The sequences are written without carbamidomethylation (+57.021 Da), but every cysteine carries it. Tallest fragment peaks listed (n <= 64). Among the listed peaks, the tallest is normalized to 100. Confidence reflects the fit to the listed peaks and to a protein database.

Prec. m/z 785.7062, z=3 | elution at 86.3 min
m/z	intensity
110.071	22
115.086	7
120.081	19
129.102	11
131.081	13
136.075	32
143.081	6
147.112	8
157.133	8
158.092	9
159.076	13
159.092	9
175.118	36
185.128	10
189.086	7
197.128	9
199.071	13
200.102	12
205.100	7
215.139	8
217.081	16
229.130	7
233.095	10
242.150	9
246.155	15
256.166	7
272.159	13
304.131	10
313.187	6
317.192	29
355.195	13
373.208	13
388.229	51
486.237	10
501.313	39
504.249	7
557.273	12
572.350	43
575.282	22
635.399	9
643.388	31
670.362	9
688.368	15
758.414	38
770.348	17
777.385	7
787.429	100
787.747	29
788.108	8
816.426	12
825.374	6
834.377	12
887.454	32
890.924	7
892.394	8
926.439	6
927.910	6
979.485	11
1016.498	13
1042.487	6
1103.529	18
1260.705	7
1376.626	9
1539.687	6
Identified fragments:
- 388.229: y(4)
- 572.350: y(6)
- 501.313: y(5)
- 758.414: y(8)
- 175.118: y(1)
- 136.075: immonium Y
- 887.454: y(9)
- 643.388: y(7)
- 317.192: y(3)
- 575.282: b(6)
- 1103.529: y(11)
- 770.348: y(15)^2
- 217.081: int SE
- 688.368: b(7)
- 246.155: y(2)
- 355.195: b(4)-18
- 159.076: b(2)
- 272.159: b(3)
- 373.208: b(4)
- 131.081: a(2)
- 199.071: int SE-18
- 1016.498: y(10)
- 816.426: b(8)
- 557.273: b(6)-18
- 834.377: y(16)^2
- 979.485: b(9)
- 486.237: b(5)-18
- 185.128: int AI
- 304.131: int TMA
- 233.095: int TM
- 670.362: b(7)-18
- 242.150: int LQ
- 158.092: y(1)-17
- 1376.626: y(14)
- 197.128: int IT-18
- 215.139: int IT
- 157.133: int AI-28
- 229.130: y(2)-17
- 189.086: int SE-28
- 205.100: int TM-28
- 504.249: b(5)
- 256.166: int AAL
- 115.086: int AA-28
- 890.924: y(17)^2
- 313.187: int ALQ
- 825.374: y(16)-18^2
- 143.081: int AA
- 1539.687: y(15)
- 1042.487: y(20)^2
- 926.439: y(18)^2
Peptide call: SAITMALQYGSESEEDAALAAAR
How sure: secure
Next best: n/a
Modified residues: none
Formula: C98H159N27O38S
Theoretical neutral mass: 2354.1060 Da
Backbone bonds with an ion: 19 of 22
From protein: Protein polybromo-1 (PBRM1, Q86U86)
Position in protein: 343-365
Taxon: Homo sapiens
Order not shown by the fragments: S1-A2, G10-E12

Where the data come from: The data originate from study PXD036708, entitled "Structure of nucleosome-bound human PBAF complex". Source organism: Homo sapiens. Sample conditions: strain: Expi293F; material: purified recombinant PBAF complex bound to acetylated nucleosome; treatment: DSS cross-linking with ADP-BeF3. Digested with trypsin. Instrument: Q Exactive, HCD.